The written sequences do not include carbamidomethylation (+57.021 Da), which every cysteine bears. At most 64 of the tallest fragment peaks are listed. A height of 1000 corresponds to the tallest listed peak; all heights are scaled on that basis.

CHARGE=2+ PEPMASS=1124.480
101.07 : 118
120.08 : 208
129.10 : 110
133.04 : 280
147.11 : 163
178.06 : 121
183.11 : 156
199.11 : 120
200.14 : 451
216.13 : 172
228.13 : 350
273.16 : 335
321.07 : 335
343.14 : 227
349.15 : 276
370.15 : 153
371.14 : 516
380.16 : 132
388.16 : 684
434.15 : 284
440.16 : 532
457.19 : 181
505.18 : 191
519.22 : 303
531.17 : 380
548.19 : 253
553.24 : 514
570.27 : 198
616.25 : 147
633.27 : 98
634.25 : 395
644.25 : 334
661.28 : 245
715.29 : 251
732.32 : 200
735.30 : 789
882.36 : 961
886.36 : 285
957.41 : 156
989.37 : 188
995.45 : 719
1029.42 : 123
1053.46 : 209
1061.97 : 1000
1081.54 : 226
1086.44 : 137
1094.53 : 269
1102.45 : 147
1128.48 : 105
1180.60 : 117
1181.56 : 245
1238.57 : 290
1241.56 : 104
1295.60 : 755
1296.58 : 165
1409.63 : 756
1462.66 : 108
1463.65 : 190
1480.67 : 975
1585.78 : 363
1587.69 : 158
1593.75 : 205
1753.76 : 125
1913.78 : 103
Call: QVCCIANGGSVLFTDM[Oxidation]DGCK
Confidence in the match: high, 90%
Formula: C90H146N26O33S4
Theoretical neutral mass: 2246.9428 Da
Matched intensity: 30%
Bonds covered: 8 of 19
Protein: Uncharacterized protein (AXG93_2193s1040, A0A176VRI4)
Organism: Marchantia polymorpha
Observed mass: 2246.945 Da
Annotation:
101.07,a1
120.08,imm. F
129.10,y1-H2O
133.04,imm. C(cam)
147.11,y1
200.14,a2
228.13,b2
370.15,b3-H2O
371.14,b3-NH3
388.16,b3
434.15,CCI internal
531.17,b4-NH3
548.19,b4
644.25,b5-NH3
661.28,b5
715.29,b6-NH3
732.32,b6
886.36,b8-NH3
989.37,y8
1029.42,b10-H2O
1102.45,y9

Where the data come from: Taxonomy: Marchantia polymorpha. The sample: run type: fraction series; material: thallus with rhizoids; pooled conditions: Tak-1, Tak-2, Mpfer-1, Mpmri-1; extract: strong cation exchange fractionation; fraction: SCX fraction 5. Proteins were cut into peptides with trypsin. Spectra were acquired by HCD fragmentation; the instrument was Q Exactive Plus.